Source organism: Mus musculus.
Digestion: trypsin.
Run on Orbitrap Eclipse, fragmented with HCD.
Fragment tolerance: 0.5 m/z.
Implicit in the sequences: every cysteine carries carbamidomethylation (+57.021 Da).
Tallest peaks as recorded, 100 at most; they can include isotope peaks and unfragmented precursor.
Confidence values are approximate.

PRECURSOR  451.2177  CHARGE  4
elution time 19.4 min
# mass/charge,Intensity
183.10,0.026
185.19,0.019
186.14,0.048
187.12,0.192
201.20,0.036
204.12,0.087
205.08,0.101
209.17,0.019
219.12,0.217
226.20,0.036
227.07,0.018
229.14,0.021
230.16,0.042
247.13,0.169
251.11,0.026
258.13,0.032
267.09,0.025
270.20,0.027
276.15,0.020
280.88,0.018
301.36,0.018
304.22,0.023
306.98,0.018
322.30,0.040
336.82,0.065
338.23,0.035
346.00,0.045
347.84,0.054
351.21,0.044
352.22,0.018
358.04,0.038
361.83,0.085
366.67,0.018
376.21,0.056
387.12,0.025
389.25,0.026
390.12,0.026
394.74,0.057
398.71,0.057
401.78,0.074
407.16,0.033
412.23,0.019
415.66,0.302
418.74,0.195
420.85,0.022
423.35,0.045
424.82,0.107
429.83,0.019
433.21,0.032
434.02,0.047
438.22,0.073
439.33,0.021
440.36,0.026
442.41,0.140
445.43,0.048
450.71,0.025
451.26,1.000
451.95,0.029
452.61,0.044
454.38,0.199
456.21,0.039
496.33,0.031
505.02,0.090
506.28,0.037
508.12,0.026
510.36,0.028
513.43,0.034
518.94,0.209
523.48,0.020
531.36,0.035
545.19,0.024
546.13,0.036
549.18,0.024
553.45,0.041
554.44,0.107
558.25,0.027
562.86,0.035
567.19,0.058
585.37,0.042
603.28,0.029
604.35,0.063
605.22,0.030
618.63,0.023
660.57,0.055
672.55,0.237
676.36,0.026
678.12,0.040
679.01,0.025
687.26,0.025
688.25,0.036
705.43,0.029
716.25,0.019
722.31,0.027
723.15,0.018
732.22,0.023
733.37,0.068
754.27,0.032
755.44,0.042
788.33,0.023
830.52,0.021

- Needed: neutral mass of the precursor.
  By the relation M = (m/z − 1.00728) × 4, M is 1800.842 Da.

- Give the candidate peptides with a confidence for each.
  RAIDEHNAEAQESFGK
Confidence: near certain
Could also be: n/a

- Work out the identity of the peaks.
  204.12 y2, 351.21 y3, 361.83 b6(2+), 418.74 b7(2+), 438.22 y4, 439.33 y4 13C, 454.38 b8(2+), 456.21 b4, 518.94 b9(2+), 554.44 b10(2+), 567.19 y5, 585.37 b5, 722.31 b6

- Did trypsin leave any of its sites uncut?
  Missed cleavages: 1; C-terminal to R1.

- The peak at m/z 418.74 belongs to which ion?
  The m/z 418.74 peak is b7(2+), meaning the first 7 residues (RAIDEHN), charge 2+.